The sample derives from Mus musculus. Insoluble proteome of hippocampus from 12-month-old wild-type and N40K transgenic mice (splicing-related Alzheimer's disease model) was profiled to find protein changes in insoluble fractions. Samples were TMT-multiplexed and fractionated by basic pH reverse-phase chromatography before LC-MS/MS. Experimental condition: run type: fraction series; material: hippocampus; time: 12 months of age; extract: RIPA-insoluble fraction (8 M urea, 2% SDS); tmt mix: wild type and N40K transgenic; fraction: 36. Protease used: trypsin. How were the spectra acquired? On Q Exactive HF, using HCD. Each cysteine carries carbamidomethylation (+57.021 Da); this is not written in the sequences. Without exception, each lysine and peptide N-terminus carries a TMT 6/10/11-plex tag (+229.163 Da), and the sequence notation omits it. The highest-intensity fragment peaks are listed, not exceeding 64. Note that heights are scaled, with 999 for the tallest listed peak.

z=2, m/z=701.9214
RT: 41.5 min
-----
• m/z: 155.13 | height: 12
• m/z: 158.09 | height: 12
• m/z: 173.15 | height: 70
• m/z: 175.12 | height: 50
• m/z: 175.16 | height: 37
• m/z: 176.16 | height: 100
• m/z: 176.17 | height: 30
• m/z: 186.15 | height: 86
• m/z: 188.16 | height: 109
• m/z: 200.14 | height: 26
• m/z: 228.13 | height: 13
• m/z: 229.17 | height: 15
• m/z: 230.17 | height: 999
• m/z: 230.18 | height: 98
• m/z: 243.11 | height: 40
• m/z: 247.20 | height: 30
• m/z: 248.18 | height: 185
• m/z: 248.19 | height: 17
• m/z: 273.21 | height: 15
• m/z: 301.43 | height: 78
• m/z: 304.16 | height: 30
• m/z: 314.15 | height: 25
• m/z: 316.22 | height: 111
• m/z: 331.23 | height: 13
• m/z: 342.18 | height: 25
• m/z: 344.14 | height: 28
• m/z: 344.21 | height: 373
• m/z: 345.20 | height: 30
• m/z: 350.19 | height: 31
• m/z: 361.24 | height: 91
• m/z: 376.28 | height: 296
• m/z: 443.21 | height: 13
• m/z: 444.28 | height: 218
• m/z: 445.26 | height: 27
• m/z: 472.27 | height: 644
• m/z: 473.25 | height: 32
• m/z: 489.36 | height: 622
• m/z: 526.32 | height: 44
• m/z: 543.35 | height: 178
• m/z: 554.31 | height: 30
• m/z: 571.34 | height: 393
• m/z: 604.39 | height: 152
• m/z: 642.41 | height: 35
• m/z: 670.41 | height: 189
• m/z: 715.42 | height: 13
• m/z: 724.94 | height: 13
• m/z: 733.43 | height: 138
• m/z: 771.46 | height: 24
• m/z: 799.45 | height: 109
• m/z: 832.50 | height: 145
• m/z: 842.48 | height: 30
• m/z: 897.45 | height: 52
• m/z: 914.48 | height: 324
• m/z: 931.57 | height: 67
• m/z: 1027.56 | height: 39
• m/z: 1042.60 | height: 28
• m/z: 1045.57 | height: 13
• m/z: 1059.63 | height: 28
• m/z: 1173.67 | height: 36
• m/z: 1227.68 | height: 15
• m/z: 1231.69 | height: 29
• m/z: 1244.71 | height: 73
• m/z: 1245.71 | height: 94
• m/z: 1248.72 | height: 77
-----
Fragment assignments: 376.28: y1, 489.36: y2, 604.39: y3, 733.43: y4, 832.50: y5, 931.57: y6, 1059.63: y7, 344.21: b1, 472.27: b2, 571.34: b3, 670.41: b4, 799.45: b5, 914.48: b6, 1027.56: b7, 715.42: y4-18, 1042.60: y7-17, 554.31: b3-17, 897.45: b6-17, 316.22: a1, 444.28: a2, 543.35: a3, 642.41: a4, 771.46: a5, 200.14: internal-QV-28, 228.13: internal-QV, 344.14: internal-VED, 443.21: internal-VVED, 230.17: whole tag
Peptide candidates:
1. NQVVEDLK: near certain, 99%
Calculated mass: 1401.8233 Da
Explained intensity: 76%
Cleavages seen: 7 of 7
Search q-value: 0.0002
Protein match: Disheveled-associated activator of morphogenesis 2 (Daam2, Q80U19)
Position in protein: 127-134